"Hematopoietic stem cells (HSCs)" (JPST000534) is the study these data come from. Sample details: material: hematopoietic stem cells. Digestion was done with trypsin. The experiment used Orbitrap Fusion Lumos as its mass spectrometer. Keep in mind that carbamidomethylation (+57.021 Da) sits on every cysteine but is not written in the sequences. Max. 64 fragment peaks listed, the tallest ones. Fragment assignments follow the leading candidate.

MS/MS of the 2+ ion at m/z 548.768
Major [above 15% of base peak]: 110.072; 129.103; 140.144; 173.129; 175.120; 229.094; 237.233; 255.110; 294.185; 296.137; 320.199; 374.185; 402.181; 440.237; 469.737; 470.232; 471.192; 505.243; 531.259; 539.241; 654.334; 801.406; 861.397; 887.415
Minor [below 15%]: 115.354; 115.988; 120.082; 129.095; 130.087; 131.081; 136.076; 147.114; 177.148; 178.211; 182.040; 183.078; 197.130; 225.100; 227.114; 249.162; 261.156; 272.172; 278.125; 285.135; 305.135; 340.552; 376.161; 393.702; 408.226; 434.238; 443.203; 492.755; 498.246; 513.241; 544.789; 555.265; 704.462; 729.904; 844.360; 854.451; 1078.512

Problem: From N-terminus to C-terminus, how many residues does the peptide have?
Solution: The peptide has 9 residues.

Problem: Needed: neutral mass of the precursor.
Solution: Neutral mass = 2 × (m/z − 1.00728) = 1095.521 Da.

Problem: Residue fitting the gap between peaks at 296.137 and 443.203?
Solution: Gap 147.066: phenylalanine (F), residue mass 147.068.

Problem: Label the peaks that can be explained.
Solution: 110.072 H immonium | 120.082 F immonium | 131.081 a_2 | 175.120 y_1 | 278.125 b_3-H2O | 296.137 b_3 | 440.237 y_3 | 443.203 b_4 | 469.737 y_7²⁺ | 498.246 y_8²⁺ | 555.265 y_4 | 654.334 y_5 | 801.406 y_6

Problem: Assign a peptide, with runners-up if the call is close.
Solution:
1. TGHFVDQHR 99%

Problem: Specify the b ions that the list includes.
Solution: b3 and b4.

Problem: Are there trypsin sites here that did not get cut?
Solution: None.

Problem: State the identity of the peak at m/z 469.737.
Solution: What appears at m/z 469.737 is y_7²⁺, namely the last 7 residues (HFVDQHR), charge 2+.

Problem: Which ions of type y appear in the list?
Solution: y1, y3, y4, y5, y6, y7 and y8.